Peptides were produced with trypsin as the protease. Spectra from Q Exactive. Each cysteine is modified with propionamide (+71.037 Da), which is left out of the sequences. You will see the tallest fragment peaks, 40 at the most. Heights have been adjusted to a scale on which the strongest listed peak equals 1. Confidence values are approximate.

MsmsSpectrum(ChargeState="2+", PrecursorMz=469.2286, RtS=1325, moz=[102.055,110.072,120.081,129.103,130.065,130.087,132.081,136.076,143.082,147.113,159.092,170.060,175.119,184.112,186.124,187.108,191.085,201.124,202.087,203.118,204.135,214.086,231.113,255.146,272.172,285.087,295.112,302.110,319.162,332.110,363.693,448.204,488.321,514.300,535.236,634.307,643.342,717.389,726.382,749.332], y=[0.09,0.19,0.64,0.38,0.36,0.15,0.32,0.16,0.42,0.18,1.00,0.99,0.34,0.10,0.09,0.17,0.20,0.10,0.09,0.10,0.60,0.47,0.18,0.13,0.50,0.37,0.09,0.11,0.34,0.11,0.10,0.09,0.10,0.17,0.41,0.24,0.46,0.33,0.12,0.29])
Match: FM[Oxidation]EIEPR
P(correct): 0.98
Competing matches: n/a
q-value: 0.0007
Precursor neutral mass: 936.443 Da
Cleavage: one end was not made by the enzyme
Order taken from the database: F1-M2, I4-E5
Interpreted peaks: immonium E 102.055, immonium F 120.081, y1 175.119, b2-CH4SO 231.113, y2-NH3 255.146, y2 272.172, b2 295.112, y4 514.300, y5 643.342, y6-CH4SO 726.382